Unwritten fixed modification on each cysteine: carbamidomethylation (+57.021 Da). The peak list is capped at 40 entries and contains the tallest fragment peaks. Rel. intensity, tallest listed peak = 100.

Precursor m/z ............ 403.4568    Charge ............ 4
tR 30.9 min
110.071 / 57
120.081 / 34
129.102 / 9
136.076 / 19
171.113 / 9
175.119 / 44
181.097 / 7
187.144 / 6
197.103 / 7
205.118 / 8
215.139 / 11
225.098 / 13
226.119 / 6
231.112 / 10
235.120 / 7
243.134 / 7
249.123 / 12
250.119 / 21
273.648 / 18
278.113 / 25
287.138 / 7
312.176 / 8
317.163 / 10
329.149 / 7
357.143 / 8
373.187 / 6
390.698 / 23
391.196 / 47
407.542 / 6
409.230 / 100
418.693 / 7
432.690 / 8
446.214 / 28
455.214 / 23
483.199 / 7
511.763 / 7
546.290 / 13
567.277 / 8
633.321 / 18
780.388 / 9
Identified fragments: y1 175.119; y2 312.176; y3 409.230; y3 2+ 205.118; y4 546.290; y4 2+ 273.648; y5 633.321; y5 2+ 317.163; y6 780.388; y6 2+ 390.698; y7 2+ 455.214; y8 2+ 511.763; y10 3+ 407.542; b2 278.113; b3 391.196; y7-H2O 2+ 446.214; b3-H2O 373.187; a2 250.119; int(TL-CO) 187.144; int(SH-CO) 197.103; int(TL) 215.139; int(SH) 225.098; int(HP) 235.120; int(LE) 243.134; immonium H 110.071; immonium F 120.081; immonium Y 136.076
Putative peptide: NYLPTLEFSHPHR
Probability correct: 0.99
Share of listed intensity explained: 85% | Cleavages seen: 10 of 12

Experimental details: Taxon: Homo sapiens. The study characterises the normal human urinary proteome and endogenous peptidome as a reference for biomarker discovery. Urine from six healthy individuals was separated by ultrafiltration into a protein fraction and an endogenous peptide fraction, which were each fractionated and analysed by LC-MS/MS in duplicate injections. Recorded for this sample: material: urine; clinical group: healthy; extract: protein fraction (ultrafiltration retentate, digested); fraction: fraction 7-9; method: LC-MS/MS, Q Exactive. Dissociation method: HCD.